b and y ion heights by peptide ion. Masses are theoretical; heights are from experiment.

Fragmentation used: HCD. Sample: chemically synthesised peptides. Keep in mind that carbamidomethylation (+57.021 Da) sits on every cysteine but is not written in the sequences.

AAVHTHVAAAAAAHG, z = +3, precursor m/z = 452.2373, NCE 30
143.0815|380 [b(2)];
242.1499|70 [b(3)];
284.1353|870 [y(3)];
309.1613|580 [b(6)^2+];
355.1725|260 [y(4)];
358.6956|610 [b(7)^2+];
379.2088|150 [b(4)];
394.2141|670 [b(8)^2+];
426.2096|280 [y(5)];
429.7327|480 [b(9)^2+];
438.2278|90 [y(10)^2+];
465.2512|620 [b(10)^2+];
480.2565|190 [b(5)];
488.7516|150 [y(11)^2+];
497.2467|490 [y(6)];
500.7698|310 [b(11)^2+];
536.2883|60 [b(12)^2+];
557.2811|390 [y(12)^2+];
568.2838|810 [y(7)];
606.8152|170 [y(13)^2+];
617.3154|1000 [b(6)];
639.3209|810 [y(8)];
640.3364|240 [b(14)^2+];
642.3338|50 [y(14)^2+];
716.3839|110 [b(7)];
738.3893|150 [y(9)];
787.4210|60 [b(8)];
858.4581|100 [b(9)];
875.4482|120 [y(10)];
929.4952|120 [b(10)];
976.4959|80 [y(11)];
1000.5323|60 [b(11)]

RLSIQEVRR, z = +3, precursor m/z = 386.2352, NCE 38
166.1137|30 [y(2)^2+];
175.1190|1000 [y(1)];
215.6479|940 [y(3)^2+];
270.1924|240 [b(2)];
280.1692|60 [y(4)^2+];
299.6872|10 [b(5)^2+];
331.2201|50 [y(2)];
344.1985|60 [y(5)^2+];
357.2245|970 [b(3)];
400.7405|70 [y(6)^2+];
430.2885|50 [y(3)];
444.2565|280 [y(7)^2+];
470.3085|330 [b(4)];
491.7932|60 [b(8)^2+];
500.7986|360 [y(8)^2+];
559.3311|40 [y(4)];
598.3671|90 [b(5)];
687.3896|30 [y(5)];
727.4097|100 [b(6)];
826.4781|40 [b(7)];
887.5057|10 [y(7)]

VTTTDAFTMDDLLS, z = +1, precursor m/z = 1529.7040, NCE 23
518.2457|30 [b(5)];
589.2828|110 [b(6)];
736.3512|330 [b(7)];
794.3600|330 [y(7)];
837.3989|220 [b(8)];
941.4285|150 [y(8)];
968.4393|300 [b(9)];
1012.4656|60 [y(9)];
1083.4663|330 [b(10)];
1198.4933|700 [b(11)];
1311.5773|1000 [b(12)];
1424.6614|870 [b(13)]

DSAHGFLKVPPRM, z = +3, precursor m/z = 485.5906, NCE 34
150.0583|80 [y(1)];
203.0663|30 [b(2)];
250.6361|210 [y(4)^2+];
306.1594|30 [y(2)];
403.2122|160 [y(3)];
411.1623|50 [b(4)];
428.7192|10 [b(8)^2+];
468.1837|80 [b(5)];
478.2534|70 [b(9)^2+];
500.2650|1000 [y(4)];
522.8048|20 [y(9)^2+];
591.3342|60 [y(10)^2+];
599.3334|180 [y(5)];
615.2521|220 [b(6)];
626.8528|40 [y(11)^2+];
727.4283|50 [y(6)];
728.3362|210 [b(7)];
840.5124|10 [y(7)];
856.4312|70 [b(8)];
1044.6023|10 [y(9)]

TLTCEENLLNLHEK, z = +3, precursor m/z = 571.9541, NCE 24
147.1128|20 [y(1)];
215.1390|190 [b(2)];
276.1554|20 [y(2)];
316.1867|20 [b(3)];
377.2163|20 [y(6)^2+];
413.2143|40 [y(3)];
433.7584|20 [y(7)^2+];
526.2984|30 [y(4)];
619.8224|30 [y(10)^2+];
640.3413|170 [y(5)];
699.8377|160 [y(11)^2+];
719.8534|20 [b(12)^2+];
750.3616|1000 [y(12)^2+];
753.4254|120 [y(6)];
806.9036|40 [y(13)^2+];
848.3455|30 [b(7)];
866.5094|20 [y(7)];
961.4295|10 [b(8)];
980.5524|30 [y(8)];
1109.5950|30 [y(9)];
1238.6376|30 [y(10)]

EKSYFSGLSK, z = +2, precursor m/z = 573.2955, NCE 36
147.1128|210 [y(1)];
234.1448|660 [y(2)];
258.1448|230 [b(2)];
345.1768|200 [b(3)];
347.2289|140 [y(3)];
404.2504|340 [y(4)];
491.2824|610 [y(5)];
508.2402|30 [b(4)];
508.7742|70 [y(9)^2+];
638.3508|630 [y(6)];
655.3086|70 [b(5)];
742.3406|30 [b(6)];
801.4141|330 [y(7)];
888.4462|1000 [y(8)]

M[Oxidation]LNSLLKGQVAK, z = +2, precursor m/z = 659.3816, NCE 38
147.1128|590 [y(1)];
218.1499|700 [y(2)];
261.1267|790 [b(2)];
317.2183|220 [y(3)];
372.2423|20 [y(7)^2+];
375.1697|320 [b(3)];
437.2468|30 [b(8)^2+];
445.2769|100 [y(4)];
462.2017|170 [b(4)];
472.3004|40 [y(9)^2+];
501.2761|20 [b(9)^2+];
502.2984|1000 [y(5)];
529.3218|130 [y(10)^2+];
575.2858|70 [b(5)];
585.8639|80 [y(11)^2+];
630.3933|730 [y(6)];
688.3698|70 [b(6)];
743.4774|610 [y(7)];
856.5615|220 [y(8)];
873.4863|40 [b(8)];
943.5935|410 [y(9)];
1001.5448|90 [b(9)];
1057.6365|530 [y(10)];
1170.7205|60 [y(11)]

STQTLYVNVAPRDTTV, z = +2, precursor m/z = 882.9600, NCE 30
189.0870|70 [b(2)];
219.1339|40 [y(2)];
317.1456|100 [b(3)];
418.1932|340 [b(4)];
531.2773|140 [b(5)];
591.3097|60 [y(5)];
674.3670|10 [y(12)^2+];
688.3624|1000 [y(6)];
694.3406|80 [b(6)];
759.3995|820 [y(7)];
793.4091|40 [b(7)];
858.4680|250 [y(8)];
907.4520|20 [b(8)];
972.5109|770 [y(9)];
1006.5204|50 [b(9)];
1071.5793|610 [y(10)];
1077.5575|10 [b(10)];
1234.6426|880 [y(11)];
1330.7114|10 [b(12)];
1347.7267|180 [y(12)];
1448.7744|130 [y(13)]

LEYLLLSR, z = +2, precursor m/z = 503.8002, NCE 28
175.1190|40 [y(1)];
243.1339|1000 [b(2)];
262.1510|140 [y(2)];
375.2350|310 [y(3)];
382.7369|80 [y(6)^2+];
406.1973|270 [b(3)];
488.3191|540 [y(4)];
519.2813|60 [b(4)];
601.4032|340 [y(5)];
632.3654|20 [b(5)];
764.4665|990 [y(6)];
893.5091|160 [y(7)]